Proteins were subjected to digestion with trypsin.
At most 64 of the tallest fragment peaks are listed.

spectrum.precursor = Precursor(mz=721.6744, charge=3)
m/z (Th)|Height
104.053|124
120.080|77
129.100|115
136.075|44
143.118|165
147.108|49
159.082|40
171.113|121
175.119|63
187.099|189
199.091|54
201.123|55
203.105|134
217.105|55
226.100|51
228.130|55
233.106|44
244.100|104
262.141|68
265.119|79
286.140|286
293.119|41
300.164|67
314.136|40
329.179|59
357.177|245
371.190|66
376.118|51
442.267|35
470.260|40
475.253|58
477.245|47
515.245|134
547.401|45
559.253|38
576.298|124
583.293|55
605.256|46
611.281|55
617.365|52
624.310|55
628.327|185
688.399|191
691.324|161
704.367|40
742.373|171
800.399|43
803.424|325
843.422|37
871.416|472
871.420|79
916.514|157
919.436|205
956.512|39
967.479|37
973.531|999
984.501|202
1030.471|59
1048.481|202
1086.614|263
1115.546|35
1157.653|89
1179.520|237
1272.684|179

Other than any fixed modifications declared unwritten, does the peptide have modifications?
Yes. Modification(s): deamidation on N2.

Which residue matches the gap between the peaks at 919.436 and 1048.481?
The gap comes to 129.045. The residue that fits is glutamate (E), residue mass 129.043.

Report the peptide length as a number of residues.
Residues: 19.

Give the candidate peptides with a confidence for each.
KN(deam)EAAINEIMEDLDTNVDK
Match probability: 95%

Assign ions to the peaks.
- 104.053: Imm-M
- 262.141: y2
- 357.177: internal-INE
- 376.118: internal-MED
- 470.260: internal-INEI
- 475.253: y4
- 515.245: b5
- 576.298: y5
- 628.327: b6
- 691.324: y6
- 742.373: b7
- 843.422: a8
- 871.416: b8
- 919.436: y8
- 967.479: b9-NH3
- 984.501: b9
- 1030.471: y9-H2O
- 1048.481: y9
- 1115.546: b10
- 1179.520: y10

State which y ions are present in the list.
y2, y4, y5, y6, y8, y9 and y10.

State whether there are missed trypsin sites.
Yes; the enzyme missed 1, after K1.

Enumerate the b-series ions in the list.
b5, b6, b7, b8, b9 and b10.